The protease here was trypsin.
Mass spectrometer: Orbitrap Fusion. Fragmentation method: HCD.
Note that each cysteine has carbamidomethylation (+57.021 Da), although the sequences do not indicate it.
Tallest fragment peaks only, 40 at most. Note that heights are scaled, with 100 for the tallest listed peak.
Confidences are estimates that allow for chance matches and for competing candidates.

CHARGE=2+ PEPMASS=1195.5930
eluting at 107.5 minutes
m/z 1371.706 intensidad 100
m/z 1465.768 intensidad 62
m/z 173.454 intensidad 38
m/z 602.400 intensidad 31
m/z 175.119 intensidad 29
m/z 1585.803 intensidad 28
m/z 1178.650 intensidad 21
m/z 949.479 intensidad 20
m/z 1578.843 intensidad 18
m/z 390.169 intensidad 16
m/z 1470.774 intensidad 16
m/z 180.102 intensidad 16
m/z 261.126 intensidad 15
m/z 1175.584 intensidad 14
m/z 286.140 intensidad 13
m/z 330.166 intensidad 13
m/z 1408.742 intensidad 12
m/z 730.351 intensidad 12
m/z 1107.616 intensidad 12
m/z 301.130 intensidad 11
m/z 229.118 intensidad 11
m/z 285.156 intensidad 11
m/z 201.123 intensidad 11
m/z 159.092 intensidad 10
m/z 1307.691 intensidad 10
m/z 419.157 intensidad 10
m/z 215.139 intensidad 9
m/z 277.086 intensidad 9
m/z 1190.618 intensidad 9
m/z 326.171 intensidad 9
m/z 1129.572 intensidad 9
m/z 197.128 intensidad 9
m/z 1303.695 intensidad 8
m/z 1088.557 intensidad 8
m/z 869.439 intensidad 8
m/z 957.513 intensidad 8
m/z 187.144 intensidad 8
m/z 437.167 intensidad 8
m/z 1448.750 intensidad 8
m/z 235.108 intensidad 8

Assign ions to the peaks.
175.119: y1, 602.400: y5, 1107.616: y9, 1178.650: y10, 1307.691: y11, 1408.742: y12, 1465.768: y13, 1578.843: y14, 229.118: b2, 286.140: b3, 1448.750: y13-NH3, 201.123: a2, 437.167: int. DGYT

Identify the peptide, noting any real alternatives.
IDGYTDFIGTEAYNLDLSVKR (confidence 0.99)

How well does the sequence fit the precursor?
Theory gives m/z 1195.5974; the error is then -3.6 ppm.